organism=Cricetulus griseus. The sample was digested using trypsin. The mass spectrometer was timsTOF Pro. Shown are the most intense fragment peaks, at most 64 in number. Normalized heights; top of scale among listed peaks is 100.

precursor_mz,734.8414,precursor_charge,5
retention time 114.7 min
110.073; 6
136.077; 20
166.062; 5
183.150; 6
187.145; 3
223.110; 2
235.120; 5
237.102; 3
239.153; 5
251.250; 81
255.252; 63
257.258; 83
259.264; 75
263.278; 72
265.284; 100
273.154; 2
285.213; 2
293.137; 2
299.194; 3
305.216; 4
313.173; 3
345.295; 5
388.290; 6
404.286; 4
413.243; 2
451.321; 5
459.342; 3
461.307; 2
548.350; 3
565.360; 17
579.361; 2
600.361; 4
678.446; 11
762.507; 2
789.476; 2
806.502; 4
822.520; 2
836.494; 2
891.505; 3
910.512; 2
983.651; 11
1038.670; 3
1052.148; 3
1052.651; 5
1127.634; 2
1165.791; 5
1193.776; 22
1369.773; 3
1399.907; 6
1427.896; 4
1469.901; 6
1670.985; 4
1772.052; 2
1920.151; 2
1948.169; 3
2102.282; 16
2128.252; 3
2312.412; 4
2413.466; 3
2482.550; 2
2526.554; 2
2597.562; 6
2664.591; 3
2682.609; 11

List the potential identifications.
- [+304.2071]-VFK[+304.2071]PLPHENK[+304.2071]PLTLSSYQINK[+304.2071] | 99%

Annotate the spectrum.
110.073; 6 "imm. H"
136.077; 20 "imm. Y"
166.062; 5 "?"
183.150; 6 "?"
187.145; 3 "?"
223.110; 2 "?"
235.120; 5 "?"
237.102; 3 "?"
239.153; 5 "?"
251.250; 81 "?"
255.252; 63 "?"
257.258; 83 "?"
259.264; 75 "?"
263.278; 72 "?"
265.284; 100 "?"
273.154; 2 "?"
285.213; 2 "?"
293.137; 2 "?"
299.194; 3 "?"
305.216; 4 "whole tag"
313.173; 3 "?"
345.295; 5 "?"
388.290; 6 "?"
404.286; 4 "b1"
413.243; 2 "?"
451.321; 5 "y1"
459.342; 3 "?"
461.307; 2 "?"
548.350; 3 "?"
565.360; 17 "y2"
579.361; 2 "?"
600.361; 4 "?"
678.446; 11 "y3"
762.507; 2 "?"
789.476; 2 "y4-NH3"
806.502; 4 "y4"
822.520; 2 "?"
836.494; 2 "?"
891.505; 3 "?"
910.512; 2 "?"
983.651; 11 "b3"
1038.670; 3 "?"
1052.148; 3 "b10²⁺"
1052.651; 5 "b10²⁺ isotope"
1127.634; 2 "?"
1165.791; 5 "a5"
1193.776; 22 "b5"
1369.773; 3 "?"
1399.907; 6 "a7"
1427.896; 4 "b7"
1469.901; 6 "?"
1670.985; 4 "b9"
1772.052; 2 "?"
1920.151; 2 "?"
1948.169; 3 "?"
2102.282; 16 "?"
2128.252; 3 "?"
2312.412; 4 "?"
2413.466; 3 "?"
2482.550; 2 "?"
2526.554; 2 "?"
2597.562; 6 "b15-NH3"
2664.591; 3 "?"
2682.609; 11 "?"

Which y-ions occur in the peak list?
y1, y2, y3 and y4.

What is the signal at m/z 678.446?
The ion y3 gives the peak at m/z 678.446; it corresponds to the last 3 residues (INK), charge 1+.